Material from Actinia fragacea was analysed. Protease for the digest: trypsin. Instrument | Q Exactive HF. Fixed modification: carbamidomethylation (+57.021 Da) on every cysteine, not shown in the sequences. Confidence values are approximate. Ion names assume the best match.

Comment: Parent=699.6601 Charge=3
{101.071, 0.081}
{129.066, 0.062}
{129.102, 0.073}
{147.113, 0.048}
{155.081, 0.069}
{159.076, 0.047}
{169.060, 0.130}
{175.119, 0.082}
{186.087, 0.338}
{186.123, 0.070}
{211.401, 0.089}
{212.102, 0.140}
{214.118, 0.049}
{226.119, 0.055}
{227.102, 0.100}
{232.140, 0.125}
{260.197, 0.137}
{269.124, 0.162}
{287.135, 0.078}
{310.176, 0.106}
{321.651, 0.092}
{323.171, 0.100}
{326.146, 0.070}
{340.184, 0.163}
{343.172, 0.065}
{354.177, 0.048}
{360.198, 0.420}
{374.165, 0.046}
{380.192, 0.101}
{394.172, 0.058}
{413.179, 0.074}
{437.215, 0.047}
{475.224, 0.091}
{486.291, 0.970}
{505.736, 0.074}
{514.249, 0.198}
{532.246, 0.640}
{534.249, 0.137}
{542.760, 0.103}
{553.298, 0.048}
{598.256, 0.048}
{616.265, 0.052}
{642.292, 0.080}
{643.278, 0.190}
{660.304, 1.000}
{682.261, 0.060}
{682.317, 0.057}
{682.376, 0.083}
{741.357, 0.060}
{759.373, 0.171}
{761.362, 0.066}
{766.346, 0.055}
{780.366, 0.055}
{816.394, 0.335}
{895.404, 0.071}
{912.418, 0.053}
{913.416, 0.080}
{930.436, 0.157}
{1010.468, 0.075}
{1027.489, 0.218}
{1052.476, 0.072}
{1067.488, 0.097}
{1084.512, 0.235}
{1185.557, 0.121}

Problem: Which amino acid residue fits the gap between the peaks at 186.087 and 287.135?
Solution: A gap of 101.048 fits threonine (T), residue mass 101.048.

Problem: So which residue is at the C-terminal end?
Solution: R, that is, arginine.

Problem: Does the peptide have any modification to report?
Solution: No, none.

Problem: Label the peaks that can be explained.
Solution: {"175.12": "y(1)+ +R", "232.14": "y(2)+ +G", "360.20": "y(3)+ +Q", "475.22": "y(4)+ +D", "532.25": "y(5)+ +G", "660.30": "y(6)+ +Q", "759.37": "y(7)+ +V", "380.19": "y(7)++", "816.39": "y(8)+ +G", "930.44": "y(9)+ +N", "1027.49": "y(10)+ +P", "514.25": "y(10)++", "1084.51": "y(11)+ +G", "542.76": "y(11)++", "1185.56": "y(12)+ +T", "741.36": "y(16)++", "186.09": "b(2)+ +GQ", "287.14": "b(3)+ +T", "616.27": "b(7)+", "912.42": "b(11)+", "343.17": "y(3)-NH3+", "642.29": "y(6)-H2O+", "643.28": "y(6)-NH3+", "321.65": "y(6)-H2O++", "913.42": "y(9)-NH3+", "1010.47": "y(10)-NH3+", "505.74": "y(10)-NH3++", "1067.49": "y(11)-NH3+", "534.25": "y(11)-NH3++", "169.06": "b(2)-NH3+", "269.12": "b(3)-H2O+", "326.15": "b(4)-H2O+", "413.18": "b(5)-H2O+", "598.26": "b(7)-H2O+", "766.35": "b(9)-H2O+", "1052.48": "b(13)-H2O+", "129.07": "int AG", "155.08": "int GP", "159.08": "int TG", "212.10": "int PN", "226.12": "int GPA", "354.18": "int QGPA", "374.17": "int QTGS", "101.07": "immonium Q"}

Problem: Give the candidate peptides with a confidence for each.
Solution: GQTGSQGPAGATGPNGVQGDQGR (prob. 99%)